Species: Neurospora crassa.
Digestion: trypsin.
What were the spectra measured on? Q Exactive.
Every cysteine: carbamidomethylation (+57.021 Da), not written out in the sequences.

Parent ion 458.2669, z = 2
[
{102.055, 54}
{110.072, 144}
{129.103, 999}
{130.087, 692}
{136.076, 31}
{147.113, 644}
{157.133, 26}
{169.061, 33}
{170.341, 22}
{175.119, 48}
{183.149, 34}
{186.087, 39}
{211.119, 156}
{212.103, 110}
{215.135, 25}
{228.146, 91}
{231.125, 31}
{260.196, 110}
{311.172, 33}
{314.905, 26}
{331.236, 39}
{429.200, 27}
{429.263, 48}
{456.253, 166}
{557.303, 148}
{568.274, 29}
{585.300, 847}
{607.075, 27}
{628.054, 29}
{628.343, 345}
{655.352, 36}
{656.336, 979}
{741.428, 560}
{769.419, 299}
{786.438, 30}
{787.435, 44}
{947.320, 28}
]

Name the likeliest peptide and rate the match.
{"ARVEEALK": "98%"}

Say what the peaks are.
102.055 = imm. E | 129.103 = y1-H2O | 130.087 = y1-NH3 | 147.113 = y1 | 211.119 = b2-NH3 | 228.146 = b2 | 260.196 = y2 | 331.236 = y3 | 429.200 = int. VEEA | 456.253 = b4 | 557.303 = a5 | 568.274 = b5-NH3 | 585.300 = b5 | 628.343 = a6 | 656.336 = b6 | 741.428 = a7 | 769.419 = b7

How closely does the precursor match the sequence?
Since the calculated m/z is 458.2665, the error works out to +0.8 ppm.